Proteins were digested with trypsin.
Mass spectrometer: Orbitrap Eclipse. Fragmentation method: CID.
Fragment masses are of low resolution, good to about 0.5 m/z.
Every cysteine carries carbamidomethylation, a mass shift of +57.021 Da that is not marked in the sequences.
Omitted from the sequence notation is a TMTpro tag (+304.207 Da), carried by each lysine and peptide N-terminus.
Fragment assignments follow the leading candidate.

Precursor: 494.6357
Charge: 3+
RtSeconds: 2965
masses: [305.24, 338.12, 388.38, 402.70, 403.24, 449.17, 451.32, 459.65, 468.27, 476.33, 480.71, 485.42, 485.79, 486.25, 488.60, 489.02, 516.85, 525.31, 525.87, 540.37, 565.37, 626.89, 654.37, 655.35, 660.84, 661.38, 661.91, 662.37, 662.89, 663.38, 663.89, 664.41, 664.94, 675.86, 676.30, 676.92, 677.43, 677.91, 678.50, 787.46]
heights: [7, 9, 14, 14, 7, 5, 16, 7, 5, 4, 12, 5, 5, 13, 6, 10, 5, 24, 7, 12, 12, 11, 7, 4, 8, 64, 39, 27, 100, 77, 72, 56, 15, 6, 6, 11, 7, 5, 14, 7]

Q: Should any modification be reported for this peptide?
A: Negative.

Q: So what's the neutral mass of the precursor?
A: 1480.885 Da, found by subtracting 1.00728 from the m/z and multiplying the difference by 3.

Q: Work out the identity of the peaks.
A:
- b3++, 338.12
- b4++, 402.70
- y1, 451.32
- p-H2O+++, 489.02
- y2, 565.37
- y3-NH3, 661.38
- y3, 678.50
- b4-NH3, 787.46

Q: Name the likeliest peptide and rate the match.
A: VRDELNK
Estimated probability: 95%

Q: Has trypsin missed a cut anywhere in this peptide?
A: Missed sites: 1, after R2.

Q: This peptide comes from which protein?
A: tRNA nucleotidyltransferase (KY5_4047c, A0A291QC85), residues 221 to 227.